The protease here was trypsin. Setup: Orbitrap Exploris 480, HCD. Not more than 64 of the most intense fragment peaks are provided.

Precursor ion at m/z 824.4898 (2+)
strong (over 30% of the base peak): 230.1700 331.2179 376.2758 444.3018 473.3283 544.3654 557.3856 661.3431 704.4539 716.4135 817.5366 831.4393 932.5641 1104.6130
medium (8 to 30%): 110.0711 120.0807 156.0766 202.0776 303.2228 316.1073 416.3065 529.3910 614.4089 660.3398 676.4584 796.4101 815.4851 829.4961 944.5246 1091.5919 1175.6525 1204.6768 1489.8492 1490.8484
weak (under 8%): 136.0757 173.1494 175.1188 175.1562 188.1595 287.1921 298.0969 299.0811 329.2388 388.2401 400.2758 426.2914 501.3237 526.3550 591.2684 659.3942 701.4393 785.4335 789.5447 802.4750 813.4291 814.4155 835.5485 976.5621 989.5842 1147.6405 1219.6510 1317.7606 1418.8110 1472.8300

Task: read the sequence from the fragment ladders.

The precursor m/z of 824.4898 at charge 2+ translates to a neutral mass of 1646.965 Da.

y ions read from the C-terminal end; the starting point is water plus a proton (19.018):
y1 376.2758: +357.2580 = K(+229.16)
y2 473.3283: +97.0525 = P
y3 544.3654: +71.0371 = A
y4 659.3942: +115.0288 = D
y5 716.4135: +57.0193 = G
y6 831.4393: +115.0258 = tentatively D
y7 944.5246: +113.0853 = L/I
y8 1091.5919: +147.0673 = F
y9 1204.6768: +113.0849 = L/I
y10 1317.7606: +113.0838 = L/I
Subtract the last y ion from the whole peptide (MH+): 330.21 = T with the terminal +229.16

b ions read from the N-terminal end; the starting point is a proton (1.007):
b1 331.2179: +330.2106 = T with the terminal +229.16
b2 444.3018: +113.0839 = L/I
b3 557.3856: +113.0838 = L/I
b4 704.4539: +147.0683 = F
b5 817.5366: +113.0827 = L/I
b6 932.5641: +115.0275 = tentatively D
b7 989.5842: +57.0201 = G
b8 1104.6130: +115.0288 = D
b9 1175.6525: +71.0395 = A
Remaining mass between the last b ion and MH+ - H2O: 454.31 = perhaps K(+229.16) + P (order unknown)

These steps get as far as [+229.1629]-TLLFL[gap 115.0275]GDAPK[+229.1629], leaving the gaps open. Leu and Ile weigh the same, so both are written L.

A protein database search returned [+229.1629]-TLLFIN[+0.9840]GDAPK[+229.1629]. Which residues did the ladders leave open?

N[+0.9840] weighs 115.027, for the gap of 115.0275.
Peptide mass: 1646.965 Da (calculated).

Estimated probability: 99%
Labelled peaks:
mz,ion
376.2758,y1
473.3283,y2
544.3654,y3
659.3942,y4
716.4135,y5
831.4393,y6
944.5246,y7
1091.5919,y8
1204.6768,y9
1317.7606,y10
331.2179,b1
444.3018,b2
557.3856,b3
704.4539,b4
817.5366,b5
932.5641,b6
989.5842,b7
1104.6130,b8
1175.6525,b9
526.3550,y3-H2O
813.4291,y6-H2O
814.4155,y6-NH3
426.2914,b2-H2O
303.2228,a1
416.3065,a2
529.3910,a3
676.4584,a4
789.5447,a5
815.4851,precursor-H2O^2
120.0807,Imm-F
230.1700,tag ion